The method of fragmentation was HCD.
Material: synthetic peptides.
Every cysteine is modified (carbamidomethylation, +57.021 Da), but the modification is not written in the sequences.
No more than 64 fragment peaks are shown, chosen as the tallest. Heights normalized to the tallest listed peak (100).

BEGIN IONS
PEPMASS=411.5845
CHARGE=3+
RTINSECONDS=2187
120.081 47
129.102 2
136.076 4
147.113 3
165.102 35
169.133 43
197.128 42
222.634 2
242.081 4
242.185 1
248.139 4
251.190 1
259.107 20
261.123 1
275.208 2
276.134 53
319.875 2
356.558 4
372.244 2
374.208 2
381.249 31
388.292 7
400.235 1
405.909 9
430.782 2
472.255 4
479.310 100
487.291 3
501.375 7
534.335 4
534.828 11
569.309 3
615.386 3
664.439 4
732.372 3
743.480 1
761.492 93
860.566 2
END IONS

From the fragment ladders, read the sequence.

The precursor sits at m/z 411.5845 with charge 3+, so the neutral mass is 1231.732 Da.

The y series goes from the C-terminus, and its starting value is water plus a proton (19.018):
y1 147.113: +128.095 = K
y2 275.208: +128.095 = K
y3 388.292: +113.084 = L/I
y4 501.375: +113.083 = L/I
y5 664.439: +163.064 = Y
y6 761.492: +97.053 = P
y7 860.566: +99.074 = V
What is left from the last y ion to MH+: 372.17 = tentatively W + W

b ladder, starting at 1.007 for a proton, read from the N-terminus:
b2 276.134: +275.127 = maybe F + Q, or K + M(+15.99); order not shown
b4 472.255: +196.121 = maybe P + V; order not shown
b5 569.309: +97.054 = P
b6 732.372: +163.063 = Y

b 276.134 plus y 860.566 differs from the neutral mass plus two protons by 97.05 = P

Reading, N- to C-terminus: <275.127>PVPYLLKK (unresolved stretches are given as masses). L stands for leucine or isoleucine, which have the same mass.

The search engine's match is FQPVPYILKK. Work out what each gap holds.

FQ weighs 275.127, for the gap of 275.127.
The whole peptide comes to 1231.733 Da, against 1231.732 measured.

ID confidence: firm
Annotation:
120.081	immonium F
129.102	y1-18
136.076	immonium Y
147.113	y1
169.133	int(PV-28)
197.128	int(PV)
242.185	int(LK)
248.139	a2
251.190	y4^2+
259.107	b2-17
261.123	int(PY)
275.208	y2
276.134	b2
319.875	y8^3+
374.208	int(PYI)
381.249	y6^2+
388.292	y3
405.909	precursor-17^3+
430.782	y7^2+
472.255	b4
479.310	y8^2+
487.291	int(PYIL)
501.375	y4
534.828	y9-17^2+
569.309	b5
615.386	int(PYILK)
664.439	y5
732.372	b6
761.492	y6
860.566	y7